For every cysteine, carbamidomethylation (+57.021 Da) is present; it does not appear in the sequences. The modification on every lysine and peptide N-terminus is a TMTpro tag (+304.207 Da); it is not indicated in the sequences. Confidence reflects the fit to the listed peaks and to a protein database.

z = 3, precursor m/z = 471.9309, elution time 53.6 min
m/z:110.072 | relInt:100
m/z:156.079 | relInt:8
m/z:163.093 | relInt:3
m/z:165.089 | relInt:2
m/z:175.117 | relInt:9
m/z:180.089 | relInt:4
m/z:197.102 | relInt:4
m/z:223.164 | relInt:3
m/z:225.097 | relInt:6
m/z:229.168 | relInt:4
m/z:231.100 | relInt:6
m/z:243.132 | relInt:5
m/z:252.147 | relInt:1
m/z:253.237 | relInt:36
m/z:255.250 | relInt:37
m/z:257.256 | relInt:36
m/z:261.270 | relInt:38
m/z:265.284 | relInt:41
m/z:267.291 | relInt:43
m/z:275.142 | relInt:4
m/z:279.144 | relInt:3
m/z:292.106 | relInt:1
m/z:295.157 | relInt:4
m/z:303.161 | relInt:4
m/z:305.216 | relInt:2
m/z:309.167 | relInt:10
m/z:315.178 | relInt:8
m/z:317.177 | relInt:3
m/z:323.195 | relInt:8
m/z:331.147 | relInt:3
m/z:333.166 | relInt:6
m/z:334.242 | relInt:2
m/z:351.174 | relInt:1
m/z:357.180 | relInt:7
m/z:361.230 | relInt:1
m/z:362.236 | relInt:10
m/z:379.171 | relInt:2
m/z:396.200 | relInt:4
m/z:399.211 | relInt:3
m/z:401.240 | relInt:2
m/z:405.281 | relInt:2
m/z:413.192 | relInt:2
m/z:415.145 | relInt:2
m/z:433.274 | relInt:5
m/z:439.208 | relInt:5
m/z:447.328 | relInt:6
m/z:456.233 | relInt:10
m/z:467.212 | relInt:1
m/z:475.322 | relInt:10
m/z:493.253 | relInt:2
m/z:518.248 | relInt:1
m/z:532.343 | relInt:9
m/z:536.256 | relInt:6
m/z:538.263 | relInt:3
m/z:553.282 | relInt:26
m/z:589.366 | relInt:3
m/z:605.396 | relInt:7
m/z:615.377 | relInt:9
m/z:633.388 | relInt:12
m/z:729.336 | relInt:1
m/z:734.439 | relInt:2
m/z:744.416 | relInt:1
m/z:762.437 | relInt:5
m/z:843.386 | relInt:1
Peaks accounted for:
- y1 +R, 175.12
- y3 +SH, 399.21
- y4 +G, 456.23
- y5 +P, 553.28
- b1 +G, 362.24
- b2 +L, 475.32
- b3 +G, 532.34
- b4 +T, 633.39
- b5 +E, 762.44
- y2-17, 295.16
- y4-17, 439.21
- y5-17, 536.26
- b4-18, 615.38
- b5-18, 744.42
- a1, 334.24
- a2, 447.33
- a4, 605.40
- a5, 734.44
- internal PGSH, 379.17
- immonium H, 110.07
- whole tag, 305.22
Plausible peptides:
- GLGTEVPGSHR (prob. 99%)
Modifications: only the fixed ones
Elemental formula: C54[13C]7H101N17[15N]2O19
Theoretical neutral mass: 1412.7697 Da
Explained intensity: 40%
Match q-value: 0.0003

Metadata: Organism(s): Cricetulus griseus. The proteins had been digested by trypsin. The instrument was timsTOF Pro.